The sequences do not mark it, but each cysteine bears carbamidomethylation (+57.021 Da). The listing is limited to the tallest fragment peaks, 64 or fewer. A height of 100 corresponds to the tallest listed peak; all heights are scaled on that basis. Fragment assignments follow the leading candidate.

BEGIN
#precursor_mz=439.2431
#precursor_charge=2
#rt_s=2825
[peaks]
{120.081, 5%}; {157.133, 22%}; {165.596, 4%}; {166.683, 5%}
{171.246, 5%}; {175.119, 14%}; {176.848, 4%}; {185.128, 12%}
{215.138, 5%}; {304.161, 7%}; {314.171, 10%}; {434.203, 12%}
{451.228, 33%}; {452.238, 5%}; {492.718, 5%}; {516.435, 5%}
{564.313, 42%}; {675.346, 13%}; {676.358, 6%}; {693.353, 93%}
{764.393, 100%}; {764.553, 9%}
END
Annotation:
y(1) +R	175.119
y(2) +E	304.161
y(3) +F	451.228
y(4) +L	564.313
y(5) +E	693.353
y(6) +A	764.393
b(2) +LA	185.128
b(3) +E	314.171
y(3)-NH3	434.203
y(5)-H2O	675.346
a(2)	157.133
Imm-F	120.081
Plausible peptides:
  LAELFER (confidence 99%)
Monoisotopic mass: 876.4705 Da
Order not shown by the fragments: none

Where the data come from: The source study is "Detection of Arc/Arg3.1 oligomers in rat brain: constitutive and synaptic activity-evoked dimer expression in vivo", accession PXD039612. The biological source of the sample is Rattus norvegicus. DSG-crosslinked tissue lysates immunoprecipitated (anti-Arc antibody or nanobody), SDS-PAGE, Coomassie-stained bands excised, in-gel trypsin digest; nanoLC C18 with Exploris 480, FAIMS (CV -45/-65 V), DDA. The sample was digested using trypsin. Data were collected with HCD fragmentation on Orbitrap Exploris 480.